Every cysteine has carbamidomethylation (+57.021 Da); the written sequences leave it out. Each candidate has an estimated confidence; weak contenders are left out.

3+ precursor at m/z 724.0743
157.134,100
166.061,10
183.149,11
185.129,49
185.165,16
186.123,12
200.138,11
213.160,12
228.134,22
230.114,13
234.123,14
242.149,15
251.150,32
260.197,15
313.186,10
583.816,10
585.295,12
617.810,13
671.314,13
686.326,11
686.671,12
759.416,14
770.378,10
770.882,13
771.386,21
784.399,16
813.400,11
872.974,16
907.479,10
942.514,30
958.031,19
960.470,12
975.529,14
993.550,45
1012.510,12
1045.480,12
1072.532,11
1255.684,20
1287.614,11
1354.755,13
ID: AIAGLNLYVANKPDEIDIIK
Match confidence: highly likely, 90%
Cleavages seen: 9 of 19 | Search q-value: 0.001 | From protein: Eukaryotic translation initiation factor 5B (PSYICH_LOCUS5341, A0A9P0GBQ5) | Protein positions: 863-882
Peak identities:
mz,ion
157.134,a(2)
185.129,b(2)
200.138,internal LN-28
228.134,internal LN
242.149,internal IAG
260.197,y(2)
313.186,b(4)
759.416,y(13)^2
872.974,y(15)^2
942.514,y(8)
958.031,y(17)^2
993.550,y(18)^2
1255.684,y(11)
1354.755,y(12)

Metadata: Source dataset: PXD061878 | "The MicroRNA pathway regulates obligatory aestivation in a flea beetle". Species sampled: Psylliodes chrysocephalus. Sample details: material: whole body, adult females (pool of 4). Digestion was done with trypsin. Instrument: Q Exactive (fragmentation by HCD).